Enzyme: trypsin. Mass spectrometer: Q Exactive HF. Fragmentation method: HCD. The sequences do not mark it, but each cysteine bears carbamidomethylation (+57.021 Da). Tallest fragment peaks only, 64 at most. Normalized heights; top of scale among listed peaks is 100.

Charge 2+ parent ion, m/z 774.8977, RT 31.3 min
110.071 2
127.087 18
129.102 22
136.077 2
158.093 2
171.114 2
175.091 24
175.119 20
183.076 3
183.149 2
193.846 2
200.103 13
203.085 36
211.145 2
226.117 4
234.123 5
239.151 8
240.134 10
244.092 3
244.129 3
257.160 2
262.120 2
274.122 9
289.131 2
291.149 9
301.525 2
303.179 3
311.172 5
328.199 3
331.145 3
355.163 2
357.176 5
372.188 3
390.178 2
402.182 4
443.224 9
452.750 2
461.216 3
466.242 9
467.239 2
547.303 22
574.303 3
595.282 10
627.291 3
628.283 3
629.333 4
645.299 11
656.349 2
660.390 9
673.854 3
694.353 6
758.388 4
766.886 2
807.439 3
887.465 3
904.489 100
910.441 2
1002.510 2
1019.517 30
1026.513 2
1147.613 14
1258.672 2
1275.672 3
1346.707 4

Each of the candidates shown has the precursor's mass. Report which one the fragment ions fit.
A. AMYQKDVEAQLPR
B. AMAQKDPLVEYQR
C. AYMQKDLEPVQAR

B; AMAQKDPLVEYQR. b and y ions matched in the spectrum: 4 for A, 18 for B and 1 for C.

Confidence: 99%
Fragment assignments: 136.077 imm Y, 158.093 y1-17, 175.091 a2, 175.119 y1, 183.149 internal PL-28, 200.103 internal AQ, 203.085 b2, 211.145 internal PL, 244.129 internal KD, 257.160 internal QK, 274.122 b3, 303.179 y2, 328.199 internal AQK, 331.145 internal MAQ, 372.188 internal QKD, 402.182 b4, 443.224 internal AQKD, 452.750 y7(2+), 466.242 y3, 574.303 y9(2+), 595.282 y4, 627.291 b6-18, 628.283 b6-17, 629.333 y10-18(2+), 645.299 b6, 673.854 y11(2+), 694.353 y5, 807.439 y6, 887.465 y7-17, 904.489 y7, 1019.517 y8, 1147.613 y9, 1275.672 y10, 1346.707 y11